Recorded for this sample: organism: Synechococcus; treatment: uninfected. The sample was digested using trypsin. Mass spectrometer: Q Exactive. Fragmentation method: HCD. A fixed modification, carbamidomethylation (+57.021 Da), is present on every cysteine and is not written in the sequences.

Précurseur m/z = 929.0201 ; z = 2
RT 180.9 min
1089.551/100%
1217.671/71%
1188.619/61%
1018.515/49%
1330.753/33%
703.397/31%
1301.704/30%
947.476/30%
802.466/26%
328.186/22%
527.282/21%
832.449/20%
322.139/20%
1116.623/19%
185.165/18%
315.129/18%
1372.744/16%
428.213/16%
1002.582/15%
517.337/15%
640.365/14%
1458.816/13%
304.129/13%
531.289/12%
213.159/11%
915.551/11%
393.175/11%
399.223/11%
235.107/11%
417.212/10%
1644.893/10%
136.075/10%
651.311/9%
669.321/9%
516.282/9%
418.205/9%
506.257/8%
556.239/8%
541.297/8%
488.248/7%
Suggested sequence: LVDAQITNSIVGEGSILK
Estimated confidence: near certain, 99%
Elemental formula: C81H141N21O28; Precursor error: +0.1 ppm; Matched intensity: 44%
Peaks accounted for: 185.165 is a2, 213.159 is b2, 315.129 is DAQ internal, 328.186 is b3, 399.223 is b4, 428.213 is DAQI internal, 517.337 is y5, 527.282 is b5, 640.365 is b6, 703.397 is y7, 802.466 is y8, 915.551 is y9, 1002.582 is y10, 1116.623 is y11, 1217.671 is y12, 1330.753 is y13, 1458.816 is y14
Probable second peptide in the scan: YASYALVAADSTILNER, 2+, precursor 928.97. Ions: 235.107 is b2, 322.139 is b3, 418.205 is y3, 531.289 is y4, 556.239 is b5, 669.321 is b6, 832.449 is y7, 947.476 is y8, 1018.515 is y9, 1089.551 is y10, 1188.619 is y11, 1301.704 is y12, 1372.744 is y13